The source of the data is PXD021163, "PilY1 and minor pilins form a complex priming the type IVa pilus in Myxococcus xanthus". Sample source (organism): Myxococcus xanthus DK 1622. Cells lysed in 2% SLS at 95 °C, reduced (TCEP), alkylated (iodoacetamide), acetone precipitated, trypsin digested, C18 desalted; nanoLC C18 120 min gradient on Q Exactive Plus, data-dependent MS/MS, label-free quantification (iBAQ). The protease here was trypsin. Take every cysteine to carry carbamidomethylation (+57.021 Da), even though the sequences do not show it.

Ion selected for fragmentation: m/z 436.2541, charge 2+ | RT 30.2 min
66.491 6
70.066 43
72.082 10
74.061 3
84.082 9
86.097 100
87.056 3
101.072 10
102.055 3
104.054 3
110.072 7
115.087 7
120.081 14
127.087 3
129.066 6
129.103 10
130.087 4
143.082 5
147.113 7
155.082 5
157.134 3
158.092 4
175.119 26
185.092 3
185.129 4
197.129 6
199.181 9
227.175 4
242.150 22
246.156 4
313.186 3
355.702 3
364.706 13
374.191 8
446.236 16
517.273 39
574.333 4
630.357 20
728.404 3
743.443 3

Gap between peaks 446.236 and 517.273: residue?
Measured gap 71.037 versus residue mass 71.037: a match to alanine (A).

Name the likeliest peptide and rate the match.
GALLAAAER
Match confidence: 99%

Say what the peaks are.
imm L/I 86.097 | y5 517.273 | y1 175.119 | b3 242.150 | y6 630.357 | y4 446.236 | a2 101.072 | int LL-CO 199.181 | int AA-CO 115.087 | b2 129.066 | int AA 143.082 | int AL 185.129 | y1-NH3 158.092 | int LL 227.175 | int AL-CO 157.134 | imm E 102.055 | y7 743.443

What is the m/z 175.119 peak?
m/z 175.119 is y1: the last residue (R), charge 1+.

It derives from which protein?
Metal transporter (MXAN_3447, Q1D6S9), residues 299 to 307.

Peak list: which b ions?
b2 and b3.